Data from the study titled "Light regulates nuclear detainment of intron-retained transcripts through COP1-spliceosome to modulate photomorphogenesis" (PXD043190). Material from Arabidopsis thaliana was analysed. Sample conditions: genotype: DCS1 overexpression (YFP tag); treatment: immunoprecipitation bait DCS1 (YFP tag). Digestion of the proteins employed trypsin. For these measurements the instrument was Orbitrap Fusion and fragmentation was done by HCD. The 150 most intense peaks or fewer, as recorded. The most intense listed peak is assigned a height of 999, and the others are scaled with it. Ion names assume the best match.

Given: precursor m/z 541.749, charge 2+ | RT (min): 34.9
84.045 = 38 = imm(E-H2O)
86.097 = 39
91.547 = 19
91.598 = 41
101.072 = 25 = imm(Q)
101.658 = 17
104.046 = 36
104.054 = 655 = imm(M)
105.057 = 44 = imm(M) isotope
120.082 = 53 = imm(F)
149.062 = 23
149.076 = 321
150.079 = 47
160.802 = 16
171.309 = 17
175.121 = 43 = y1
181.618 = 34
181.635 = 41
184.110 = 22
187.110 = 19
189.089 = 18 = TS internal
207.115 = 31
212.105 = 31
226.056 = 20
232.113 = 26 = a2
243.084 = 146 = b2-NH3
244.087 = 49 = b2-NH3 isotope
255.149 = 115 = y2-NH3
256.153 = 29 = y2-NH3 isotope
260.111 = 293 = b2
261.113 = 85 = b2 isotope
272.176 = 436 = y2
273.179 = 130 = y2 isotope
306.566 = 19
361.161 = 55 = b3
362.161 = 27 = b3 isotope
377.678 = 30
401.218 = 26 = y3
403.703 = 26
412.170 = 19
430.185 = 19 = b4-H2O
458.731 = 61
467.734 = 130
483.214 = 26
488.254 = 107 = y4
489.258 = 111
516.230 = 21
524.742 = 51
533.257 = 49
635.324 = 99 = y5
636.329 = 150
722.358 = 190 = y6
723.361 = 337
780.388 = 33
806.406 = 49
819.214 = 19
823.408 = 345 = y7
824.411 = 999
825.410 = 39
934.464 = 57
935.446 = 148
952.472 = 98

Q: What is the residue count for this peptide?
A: Number of residues: 9.

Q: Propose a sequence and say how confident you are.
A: MQTSFSEPR, very high, 99%

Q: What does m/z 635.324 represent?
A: The ion y5 accounts for m/z 635.324: the last 5 residues (FSEPR), charge 1+.

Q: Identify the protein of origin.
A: Small ribosomal subunit protein uS2z (RPSaA, Q08682), residues 116 to 124; the same sequence is also encoded elsewhere (other genes: 5).